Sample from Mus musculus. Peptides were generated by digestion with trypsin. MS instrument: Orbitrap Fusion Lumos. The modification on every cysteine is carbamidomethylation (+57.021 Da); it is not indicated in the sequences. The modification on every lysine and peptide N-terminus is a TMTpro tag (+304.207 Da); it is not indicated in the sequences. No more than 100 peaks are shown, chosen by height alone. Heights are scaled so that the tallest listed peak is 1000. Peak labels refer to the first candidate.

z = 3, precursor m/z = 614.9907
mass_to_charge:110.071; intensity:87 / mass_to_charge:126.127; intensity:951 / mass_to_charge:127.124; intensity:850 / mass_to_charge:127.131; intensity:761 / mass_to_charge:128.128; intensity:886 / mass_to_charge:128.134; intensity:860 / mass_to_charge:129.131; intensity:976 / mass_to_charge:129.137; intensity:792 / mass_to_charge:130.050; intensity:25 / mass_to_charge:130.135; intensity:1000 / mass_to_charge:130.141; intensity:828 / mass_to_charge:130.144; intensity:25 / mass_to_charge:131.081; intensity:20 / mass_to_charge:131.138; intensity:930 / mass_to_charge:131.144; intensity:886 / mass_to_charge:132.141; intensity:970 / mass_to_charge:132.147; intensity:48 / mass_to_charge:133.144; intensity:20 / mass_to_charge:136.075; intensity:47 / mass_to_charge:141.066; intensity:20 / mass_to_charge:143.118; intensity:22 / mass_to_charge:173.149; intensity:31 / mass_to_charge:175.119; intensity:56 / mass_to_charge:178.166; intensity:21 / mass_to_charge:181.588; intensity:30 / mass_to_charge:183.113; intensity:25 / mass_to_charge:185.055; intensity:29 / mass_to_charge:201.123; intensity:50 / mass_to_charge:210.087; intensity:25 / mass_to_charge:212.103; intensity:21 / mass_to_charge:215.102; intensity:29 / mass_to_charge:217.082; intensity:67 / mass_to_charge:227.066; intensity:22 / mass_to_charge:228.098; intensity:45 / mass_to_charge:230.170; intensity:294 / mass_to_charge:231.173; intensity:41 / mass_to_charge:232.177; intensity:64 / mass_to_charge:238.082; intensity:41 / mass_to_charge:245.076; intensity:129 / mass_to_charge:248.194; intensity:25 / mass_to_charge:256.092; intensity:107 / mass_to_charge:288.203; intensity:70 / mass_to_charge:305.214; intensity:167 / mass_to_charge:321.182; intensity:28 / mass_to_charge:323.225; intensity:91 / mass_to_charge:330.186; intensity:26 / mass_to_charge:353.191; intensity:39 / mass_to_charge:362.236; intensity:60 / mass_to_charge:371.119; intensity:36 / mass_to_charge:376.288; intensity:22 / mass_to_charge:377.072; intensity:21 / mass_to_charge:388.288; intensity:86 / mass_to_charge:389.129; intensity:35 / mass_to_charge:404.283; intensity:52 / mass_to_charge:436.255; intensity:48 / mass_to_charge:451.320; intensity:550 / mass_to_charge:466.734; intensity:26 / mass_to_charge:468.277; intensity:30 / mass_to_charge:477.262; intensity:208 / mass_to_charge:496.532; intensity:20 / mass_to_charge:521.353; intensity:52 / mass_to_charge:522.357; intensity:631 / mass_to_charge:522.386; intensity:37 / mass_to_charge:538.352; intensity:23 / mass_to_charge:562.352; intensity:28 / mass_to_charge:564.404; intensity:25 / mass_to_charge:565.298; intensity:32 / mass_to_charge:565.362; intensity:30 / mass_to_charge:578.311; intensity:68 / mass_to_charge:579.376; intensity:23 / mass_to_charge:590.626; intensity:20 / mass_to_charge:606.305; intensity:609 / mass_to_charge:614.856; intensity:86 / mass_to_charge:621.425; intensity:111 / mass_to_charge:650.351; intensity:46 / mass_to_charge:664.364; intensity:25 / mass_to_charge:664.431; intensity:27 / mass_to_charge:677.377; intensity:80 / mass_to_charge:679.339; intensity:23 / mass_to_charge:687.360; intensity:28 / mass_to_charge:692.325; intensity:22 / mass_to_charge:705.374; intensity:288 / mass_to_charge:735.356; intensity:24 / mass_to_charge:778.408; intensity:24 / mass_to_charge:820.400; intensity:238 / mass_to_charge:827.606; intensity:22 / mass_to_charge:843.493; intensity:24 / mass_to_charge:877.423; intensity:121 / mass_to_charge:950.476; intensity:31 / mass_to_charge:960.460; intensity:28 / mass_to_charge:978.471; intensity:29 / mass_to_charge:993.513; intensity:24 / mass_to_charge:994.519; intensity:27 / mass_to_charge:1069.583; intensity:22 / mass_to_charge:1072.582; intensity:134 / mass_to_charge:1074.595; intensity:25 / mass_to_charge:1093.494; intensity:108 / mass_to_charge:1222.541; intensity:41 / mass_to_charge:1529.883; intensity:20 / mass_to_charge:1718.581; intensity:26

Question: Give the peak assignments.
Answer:
m/z 451.320: y1
m/z 522.357: y2
m/z 621.425: y3
m/z 362.236: b1
m/z 477.262: b2
m/z 606.305: b3
m/z 705.374: b4
m/z 820.400: b5
m/z 877.423: b6
m/z 978.471: b7
m/z 1093.494: b8
m/z 1222.541: b9
m/z 687.360: b4-H2O
m/z 960.460: b7-H2O
m/z 578.311: a3
m/z 677.377: a4
m/z 950.476: a7
m/z 215.102: int. VD
m/z 217.082: int. TD
m/z 227.066: int. DE-H2O
m/z 245.076: int. DE
m/z 389.129: int. DGTD
m/z 305.214: cleaved tag
m/z 126.127: reporter
m/z 127.124: reporter
m/z 127.131: reporter
m/z 128.128: reporter
m/z 128.134: reporter
m/z 129.131: reporter
m/z 129.137: reporter
m/z 130.135: reporter
m/z 130.141: reporter
m/z 130.144: reporter
m/z 131.138: reporter
m/z 131.144: reporter
m/z 132.141: reporter
m/z 132.147: reporter
m/z 133.144: reporter

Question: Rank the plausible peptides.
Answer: GDEVDGTDEVAK
Certainty: 99%

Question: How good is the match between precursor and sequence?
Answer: The error is -0.1 ppm relative to the theoretical m/z of 614.9907.

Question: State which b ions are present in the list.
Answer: b1, b2, b3, b4, b5, b6, b7, b8 and b9.